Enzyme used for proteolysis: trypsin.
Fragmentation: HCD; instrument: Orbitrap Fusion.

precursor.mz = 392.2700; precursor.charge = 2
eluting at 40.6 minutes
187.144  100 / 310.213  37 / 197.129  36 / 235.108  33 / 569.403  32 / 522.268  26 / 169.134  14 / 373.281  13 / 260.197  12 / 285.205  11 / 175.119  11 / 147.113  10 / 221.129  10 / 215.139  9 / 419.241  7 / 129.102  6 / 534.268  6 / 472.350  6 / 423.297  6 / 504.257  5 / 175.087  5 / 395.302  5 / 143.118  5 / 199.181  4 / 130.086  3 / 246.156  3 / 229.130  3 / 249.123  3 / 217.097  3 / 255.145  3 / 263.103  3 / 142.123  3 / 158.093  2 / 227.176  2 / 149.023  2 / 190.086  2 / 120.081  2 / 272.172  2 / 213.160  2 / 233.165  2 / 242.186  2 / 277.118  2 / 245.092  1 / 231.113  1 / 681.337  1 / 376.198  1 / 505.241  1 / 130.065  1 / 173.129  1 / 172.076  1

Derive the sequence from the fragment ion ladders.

The precursor, m/z 392.2700 with charge state 2+, has neutral mass 782.525 Da.

y fragments, read from the C-terminus, starting with one water and one proton (19.018):
y1 147.113: +128.095 = K
y2 260.197: +113.084 = L/I
y3 373.281: +113.084 = L/I
y4 472.350: +99.069 = V
y5 569.403: +97.053 = P
The whole peptide (MH+) lies 214.13 above the last y ion, matching possibly L/I + T (order not shown)

Result: [gap 214.13]PVLLK, incomplete where a mass is shown. L is written for L/I.

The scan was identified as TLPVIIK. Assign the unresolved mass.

214.13 = TL (calculated 214.132)
Calculated mass 782.527 Da; observed 782.525 Da.

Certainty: secure
Fragment assignments:
m/z 129.102: y1-18
m/z 130.086: y1-17
m/z 147.113: y1
m/z 187.144: a2
m/z 197.129: b2-18
m/z 199.181: II-28 internal
m/z 213.160: VI internal
m/z 215.139: b2
m/z 227.176: II internal
m/z 242.186: y2-18
m/z 260.197: y2
m/z 285.205: y5^2+
m/z 310.213: LPV internal
m/z 373.281: y3
m/z 423.297: LPVI internal
m/z 472.350: y4
m/z 569.403: y5